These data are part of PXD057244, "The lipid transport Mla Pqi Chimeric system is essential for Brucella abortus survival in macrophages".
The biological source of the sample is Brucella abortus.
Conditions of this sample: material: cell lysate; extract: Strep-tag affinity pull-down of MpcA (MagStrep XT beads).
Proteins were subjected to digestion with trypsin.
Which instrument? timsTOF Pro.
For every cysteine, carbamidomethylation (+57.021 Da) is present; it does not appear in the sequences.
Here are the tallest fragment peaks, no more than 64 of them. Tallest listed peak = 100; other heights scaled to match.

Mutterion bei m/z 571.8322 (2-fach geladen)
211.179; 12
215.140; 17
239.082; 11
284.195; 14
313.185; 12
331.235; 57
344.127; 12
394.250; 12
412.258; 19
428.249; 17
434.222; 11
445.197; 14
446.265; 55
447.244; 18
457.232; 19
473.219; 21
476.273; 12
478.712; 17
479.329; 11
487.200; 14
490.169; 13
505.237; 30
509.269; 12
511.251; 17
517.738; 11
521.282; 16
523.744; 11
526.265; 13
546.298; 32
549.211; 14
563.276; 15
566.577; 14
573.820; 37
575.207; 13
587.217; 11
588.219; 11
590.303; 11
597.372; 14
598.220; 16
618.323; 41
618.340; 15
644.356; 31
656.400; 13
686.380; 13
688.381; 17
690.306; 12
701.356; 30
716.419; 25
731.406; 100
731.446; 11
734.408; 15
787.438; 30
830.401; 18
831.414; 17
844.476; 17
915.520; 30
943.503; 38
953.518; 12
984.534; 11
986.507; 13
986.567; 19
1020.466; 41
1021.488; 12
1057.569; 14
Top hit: GVAALILNDTR, probability 99%
Elemental formula: C49H87N15O16; Monoisotopic mass: 1141.6455 Da; Error: +3.8 ppm; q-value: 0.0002; Species: Brucella abortus; Observed mass: 1141.650 Da; Residues whose order the peaks leave open: G1-V2, N8-R11
Explained peaks: [(394.250, "b5-H2O"), (412.258, "b5"), (505.237, "y4"), (618.323, "y5"), (731.406, "y6"), (844.476, "y7"), (915.520, "y8"), (986.567, "y9")]